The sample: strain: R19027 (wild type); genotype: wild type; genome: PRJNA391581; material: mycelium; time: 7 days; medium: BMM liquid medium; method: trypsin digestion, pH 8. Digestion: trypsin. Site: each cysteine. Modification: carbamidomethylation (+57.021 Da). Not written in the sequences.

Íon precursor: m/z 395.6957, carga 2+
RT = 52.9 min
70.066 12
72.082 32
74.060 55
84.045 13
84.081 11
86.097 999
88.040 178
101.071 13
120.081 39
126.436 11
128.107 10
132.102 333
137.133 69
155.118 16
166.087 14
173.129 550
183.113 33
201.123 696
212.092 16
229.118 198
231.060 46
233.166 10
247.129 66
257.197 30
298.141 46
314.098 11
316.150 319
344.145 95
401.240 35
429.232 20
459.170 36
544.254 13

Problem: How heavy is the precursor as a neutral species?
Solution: 789.377 Da [(m/z − 1.00728) × 2].

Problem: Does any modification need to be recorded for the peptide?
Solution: Negative.

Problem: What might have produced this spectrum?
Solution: TVDIDDI
Conf.: secure, 99%
Lower-ranked matches: none close

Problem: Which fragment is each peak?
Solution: Imm-L/I at 86.097, b2 at 201.123, a2 at 173.129, y1 at 132.102, b3 at 316.150, y2-H2O at 229.118, Imm-D at 88.040, y3-H2O at 344.145, y2 at 247.129, a1 at 74.060, DD internal at 231.060, b3-H2O at 298.141, DIDD internal at 459.170, a4 at 401.240, b2-H2O at 183.113, Imm-V at 72.082, b4 at 429.232

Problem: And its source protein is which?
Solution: Eukaryotic translation initiation factor 1A (SMACR_05206, A0A8S8ZUY7), residues 151 to 157.